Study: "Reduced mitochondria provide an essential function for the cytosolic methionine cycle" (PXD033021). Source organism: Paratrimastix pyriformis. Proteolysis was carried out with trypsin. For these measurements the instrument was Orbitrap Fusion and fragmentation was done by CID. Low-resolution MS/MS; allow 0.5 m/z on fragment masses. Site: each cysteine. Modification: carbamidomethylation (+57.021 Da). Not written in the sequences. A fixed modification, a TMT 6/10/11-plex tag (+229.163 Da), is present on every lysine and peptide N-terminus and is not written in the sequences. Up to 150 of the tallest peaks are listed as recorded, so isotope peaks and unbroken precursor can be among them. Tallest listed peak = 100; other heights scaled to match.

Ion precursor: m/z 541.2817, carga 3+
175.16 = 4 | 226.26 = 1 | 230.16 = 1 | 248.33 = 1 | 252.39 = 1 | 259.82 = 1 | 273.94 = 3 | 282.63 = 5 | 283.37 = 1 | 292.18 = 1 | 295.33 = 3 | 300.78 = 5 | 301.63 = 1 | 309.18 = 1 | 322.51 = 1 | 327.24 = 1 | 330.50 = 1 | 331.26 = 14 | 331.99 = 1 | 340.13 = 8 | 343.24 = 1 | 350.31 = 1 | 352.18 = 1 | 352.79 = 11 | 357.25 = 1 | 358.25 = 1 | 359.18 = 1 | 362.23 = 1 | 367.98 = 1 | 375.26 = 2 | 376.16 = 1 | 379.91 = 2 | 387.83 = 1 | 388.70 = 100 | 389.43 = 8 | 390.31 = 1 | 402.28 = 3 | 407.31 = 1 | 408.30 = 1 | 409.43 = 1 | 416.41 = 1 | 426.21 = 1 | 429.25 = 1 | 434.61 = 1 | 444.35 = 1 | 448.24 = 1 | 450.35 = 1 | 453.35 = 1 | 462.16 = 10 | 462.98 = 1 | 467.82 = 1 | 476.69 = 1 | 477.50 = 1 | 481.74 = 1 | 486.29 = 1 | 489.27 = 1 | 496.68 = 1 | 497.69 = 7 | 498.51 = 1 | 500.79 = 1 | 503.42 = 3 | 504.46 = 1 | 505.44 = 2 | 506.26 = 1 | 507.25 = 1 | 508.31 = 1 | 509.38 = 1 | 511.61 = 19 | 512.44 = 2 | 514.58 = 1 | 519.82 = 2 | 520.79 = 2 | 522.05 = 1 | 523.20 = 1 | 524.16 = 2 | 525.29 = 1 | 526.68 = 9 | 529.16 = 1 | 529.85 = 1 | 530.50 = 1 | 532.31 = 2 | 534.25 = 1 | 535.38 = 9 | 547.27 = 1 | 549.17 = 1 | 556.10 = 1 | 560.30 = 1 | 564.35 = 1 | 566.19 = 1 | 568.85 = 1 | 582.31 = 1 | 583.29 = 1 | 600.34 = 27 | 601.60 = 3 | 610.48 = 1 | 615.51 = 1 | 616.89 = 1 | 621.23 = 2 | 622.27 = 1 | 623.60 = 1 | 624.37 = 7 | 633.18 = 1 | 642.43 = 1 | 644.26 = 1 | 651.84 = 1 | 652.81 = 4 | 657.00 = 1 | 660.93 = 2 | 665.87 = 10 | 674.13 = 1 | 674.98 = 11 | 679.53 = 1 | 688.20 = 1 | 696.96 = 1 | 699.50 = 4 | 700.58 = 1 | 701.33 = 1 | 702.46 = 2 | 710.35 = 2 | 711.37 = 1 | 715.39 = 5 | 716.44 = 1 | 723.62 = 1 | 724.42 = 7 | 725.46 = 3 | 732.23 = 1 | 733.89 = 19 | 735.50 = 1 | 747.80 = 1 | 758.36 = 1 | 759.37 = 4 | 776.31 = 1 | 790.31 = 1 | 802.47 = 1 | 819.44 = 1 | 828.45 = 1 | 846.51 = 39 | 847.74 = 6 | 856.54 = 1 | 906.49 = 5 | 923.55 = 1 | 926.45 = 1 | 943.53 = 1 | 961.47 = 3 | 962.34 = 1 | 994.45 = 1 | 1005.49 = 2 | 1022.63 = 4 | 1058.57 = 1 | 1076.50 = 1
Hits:
#1 CRDDFVPQTVR - firm
Calculated monoisotopic mass: 1620.8245 Da
Precursor error: -0.8 ppm
Bonds covered: 8 of 10
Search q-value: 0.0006
From protein: Beta-alanine synthase (PAPYR_7641, A0ABQ8UCJ0)
Protein positions: 376-386
Protein's organism: Paratrimastix pyriformis
Precursor neutral mass: 1620.823 Da
Cleavage: one end was not made by the enzyme
Order taken from the database: C1-D3
Fragment ions: 388.70 is b4++ | 846.51 is y7 | 600.34 is y5 | 511.61 is b6++ | 331.26 is b3++ | 674.98 is b9++ | 462.16 is b5++ | 665.87 is b9-H2O++ | 535.38 is prec-H2O+++ | 724.42 is b10++ | 624.37 is b8++ | 715.39 is b10-H2O++ | 300.78 is y5++ | 906.49 is b5-NH3 | 699.50 is y6 | 1022.63 is b6 | 175.16 is y1 | 759.37 is b4-NH3 | 961.47 is y8 | 503.42 is y4 | 962.34 is y8 13C | 700.58 is y6 13C | 504.46 is y4 13C